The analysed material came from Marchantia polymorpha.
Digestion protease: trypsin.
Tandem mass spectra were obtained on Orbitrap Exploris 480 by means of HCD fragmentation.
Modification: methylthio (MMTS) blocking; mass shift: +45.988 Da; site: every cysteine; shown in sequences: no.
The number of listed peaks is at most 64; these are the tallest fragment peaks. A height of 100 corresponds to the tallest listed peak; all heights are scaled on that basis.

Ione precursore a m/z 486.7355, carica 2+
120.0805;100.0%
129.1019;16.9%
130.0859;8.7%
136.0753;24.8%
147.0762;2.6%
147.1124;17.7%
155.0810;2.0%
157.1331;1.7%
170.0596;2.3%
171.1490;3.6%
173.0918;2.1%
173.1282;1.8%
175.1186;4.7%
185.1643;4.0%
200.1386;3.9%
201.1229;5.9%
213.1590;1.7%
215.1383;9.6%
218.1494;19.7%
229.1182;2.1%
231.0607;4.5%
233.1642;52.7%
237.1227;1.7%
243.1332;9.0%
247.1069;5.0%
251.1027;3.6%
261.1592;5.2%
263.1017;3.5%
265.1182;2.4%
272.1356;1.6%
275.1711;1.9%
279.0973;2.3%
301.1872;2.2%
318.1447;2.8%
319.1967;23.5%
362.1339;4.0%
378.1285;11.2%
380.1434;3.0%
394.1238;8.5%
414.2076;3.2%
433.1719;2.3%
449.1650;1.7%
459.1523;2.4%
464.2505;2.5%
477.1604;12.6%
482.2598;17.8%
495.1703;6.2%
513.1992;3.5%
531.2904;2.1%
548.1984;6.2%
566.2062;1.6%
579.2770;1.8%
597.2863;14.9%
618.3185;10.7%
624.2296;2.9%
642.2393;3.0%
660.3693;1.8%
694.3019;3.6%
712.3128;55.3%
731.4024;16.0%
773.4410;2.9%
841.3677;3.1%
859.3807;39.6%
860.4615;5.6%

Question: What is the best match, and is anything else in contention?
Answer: LFDDYTAK
Confidence in the match: 99%

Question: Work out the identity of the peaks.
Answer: 120.0805 (F immonium), 129.1019 (y1-18), 130.0859 (y1-17), 136.0753 (Y immonium), 147.1124 (y1), 155.0810 (TA-18 internal), 173.0918 (TA internal), 200.1386 (y2-18), 201.1229 (y2-17), 218.1494 (y2), 231.0607 (DD internal), 233.1642 (a2), 237.1227 (YT-28 internal), 247.1069 (YT-18 internal), 251.1027 (DY-28 internal), 261.1592 (b2), 263.1017 (FD internal), 265.1182 (YT internal), 279.0973 (DY internal), 301.1872 (y3-18), 319.1967 (y3), 362.1339 (DYT-18 internal), 378.1285 (FDD internal), 380.1434 (DYT internal), 394.1238 (DDY internal), 464.2505 (y4-18), 482.2598 (y4), 495.1703 (DDYT internal), 579.2770 (y5-18), 597.2863 (y5), 694.3019 (y6-18), 712.3128 (y6), 841.3677 (y7-18), 859.3807 (y7)

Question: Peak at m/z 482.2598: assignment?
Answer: m/z 482.2598 is identified as y4, representing the last 4 residues (YTAK), charge 1+.

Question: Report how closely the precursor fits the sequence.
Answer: Taking 486.7373 as the calculated m/z, the error equals -3.7 ppm.

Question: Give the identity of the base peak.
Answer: You are looking at F immonium at m/z 120.0805, which corresponds to the immonium ion of phenylalanine.